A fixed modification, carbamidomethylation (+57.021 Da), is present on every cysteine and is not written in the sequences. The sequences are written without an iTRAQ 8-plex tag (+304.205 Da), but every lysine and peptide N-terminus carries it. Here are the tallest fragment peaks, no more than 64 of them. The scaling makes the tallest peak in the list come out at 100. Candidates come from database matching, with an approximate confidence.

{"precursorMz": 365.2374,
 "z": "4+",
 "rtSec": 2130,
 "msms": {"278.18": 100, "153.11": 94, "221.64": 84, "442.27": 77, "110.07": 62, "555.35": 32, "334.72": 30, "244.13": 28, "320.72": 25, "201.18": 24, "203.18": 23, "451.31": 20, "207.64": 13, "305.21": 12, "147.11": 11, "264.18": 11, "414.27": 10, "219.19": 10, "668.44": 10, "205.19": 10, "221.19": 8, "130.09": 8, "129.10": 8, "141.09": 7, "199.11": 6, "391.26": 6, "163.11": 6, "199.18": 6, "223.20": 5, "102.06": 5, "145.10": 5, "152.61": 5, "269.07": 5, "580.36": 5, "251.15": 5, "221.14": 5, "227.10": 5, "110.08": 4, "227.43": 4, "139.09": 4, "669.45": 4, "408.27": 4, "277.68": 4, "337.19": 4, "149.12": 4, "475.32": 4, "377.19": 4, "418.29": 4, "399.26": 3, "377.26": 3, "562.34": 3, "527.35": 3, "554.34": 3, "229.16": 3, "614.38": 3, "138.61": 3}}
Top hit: HLILPEK 95%
Modified residues: only the fixed ones
Formula: C54[13C]14H116N16[15N]2O16
Theoretical neutral mass: 1456.9227 Da
Explained intensity: 55%
Species: Capra hircus
Stretches of unproven order: none
Assignments: {"102.06": "immonium E", "110.07": "immonium H", "199.11": "int PE-CO", "221.64": "b1++", "227.10": "int PE", "278.18": "b2++", "305.21": "whole tag", "334.72": "b3++", "391.26": "b4++", "414.27": "a1", "442.27": "b1", "451.31": "y1", "555.35": "b2", "562.34": "y2-H2O", "580.36": "y2", "668.44": "b3"}

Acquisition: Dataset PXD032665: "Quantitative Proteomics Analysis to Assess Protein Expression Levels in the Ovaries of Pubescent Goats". The biological material was derived from Capra hircus. Sample details: strain: Anhui white goat; material: ovary; itraq mix: prepubertal and pubertal ovaries. The digestion used trypsin. Instrument | Q Exactive HF.